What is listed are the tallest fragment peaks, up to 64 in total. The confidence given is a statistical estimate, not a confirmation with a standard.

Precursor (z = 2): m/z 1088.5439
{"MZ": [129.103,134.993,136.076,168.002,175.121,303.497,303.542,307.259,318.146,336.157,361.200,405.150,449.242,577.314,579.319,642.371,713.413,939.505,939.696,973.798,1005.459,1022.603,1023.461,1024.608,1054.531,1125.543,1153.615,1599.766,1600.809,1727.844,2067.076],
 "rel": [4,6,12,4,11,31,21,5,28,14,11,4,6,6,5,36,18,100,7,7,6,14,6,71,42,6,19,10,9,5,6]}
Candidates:
1. ATYLQDW[+31.9898]LVDPEAPLAWR, probability 85%
Modifications: dioxidation on W7; Formula: C101H146N24O30; Precursor mass error: +4.4 ppm; Bond coverage: 10 of 17; Protein: Gfo/Idh/MocA family oxidoreductase (KB449_19400, A0ABT6TK90); Measured neutral mass: 2175.073 Da; Residues the ladder does not order: A1-Y3, D6-L8, P11-E12, P14-A16
What each peak is: imm. Y at 136.076, y1 at 175.121, b3-H2O at 318.146, b3 at 336.157, y2 at 361.200, b4 at 449.242, y10++ at 577.314, int. PEAPLA at 579.319, y5 at 642.371, y6 at 713.413, y8 at 939.505, b8-H2O at 1005.459, b8 at 1023.461, y9 at 1054.531, y10 at 1153.615, y13 at 1599.766, y14 at 1727.844

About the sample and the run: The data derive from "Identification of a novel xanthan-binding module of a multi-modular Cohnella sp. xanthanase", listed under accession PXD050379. The sample material stems from Cohnella sp. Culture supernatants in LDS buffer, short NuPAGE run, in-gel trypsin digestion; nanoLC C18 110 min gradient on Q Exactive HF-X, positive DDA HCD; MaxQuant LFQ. Recorded for this sample: strain: 56 VKM B-36720; genome: JAZDQE000000000; material: culture supernatant (secretome); extract: in-gel tryptic digest. Cleaved with trypsin. Tandem mass spectra were obtained by HCD.